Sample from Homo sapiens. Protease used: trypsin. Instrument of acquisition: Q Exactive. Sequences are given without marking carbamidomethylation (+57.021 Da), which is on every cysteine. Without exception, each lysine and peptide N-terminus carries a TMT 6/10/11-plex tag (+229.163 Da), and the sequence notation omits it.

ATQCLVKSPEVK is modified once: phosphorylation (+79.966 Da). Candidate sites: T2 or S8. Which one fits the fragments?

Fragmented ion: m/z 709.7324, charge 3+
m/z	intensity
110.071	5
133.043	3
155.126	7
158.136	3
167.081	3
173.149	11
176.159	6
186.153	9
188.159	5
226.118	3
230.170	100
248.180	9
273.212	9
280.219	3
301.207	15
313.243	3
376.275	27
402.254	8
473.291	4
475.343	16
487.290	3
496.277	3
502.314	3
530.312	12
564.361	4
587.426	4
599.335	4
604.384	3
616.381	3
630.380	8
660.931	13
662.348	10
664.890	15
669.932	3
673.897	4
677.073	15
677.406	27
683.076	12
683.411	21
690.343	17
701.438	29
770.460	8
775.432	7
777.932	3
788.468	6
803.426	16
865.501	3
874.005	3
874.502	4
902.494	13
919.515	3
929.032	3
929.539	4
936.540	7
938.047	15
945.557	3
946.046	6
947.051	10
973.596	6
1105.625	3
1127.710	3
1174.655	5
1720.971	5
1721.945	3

On the basis of b4 at 690.343, b5 at 803.426 and b6 at 902.494, the site that fits is S8, not T2. ATQCLVKS(+79.97)PEVK, with S8 as the site.

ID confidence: 99%
Fragment assignments: 376.275 y1 | 475.343 y2 | 604.384 y3 | 701.438 y4 | 301.207 b1 | 402.254 b2 | 530.312 b3 | 690.343 b4 | 803.426 b5 | 902.494 b6 | 630.380 b7(2+) | 770.460 y5-H3PO4 | 1127.710 y6-H3PO4 | 564.361 y6-H3PO4(2+) | 664.890 b8-H3PO4(2+) | 777.932 b10-H3PO4(2+) | 273.212 a1 | 502.314 a3 | 662.348 a4 | 775.432 a5 | 874.502 a6 | 677.073 parent-H3PO4(3+) | 133.043 imm C(cam) | 230.170 cleaved tag | 677.406 parent-H3PO4(3+)+i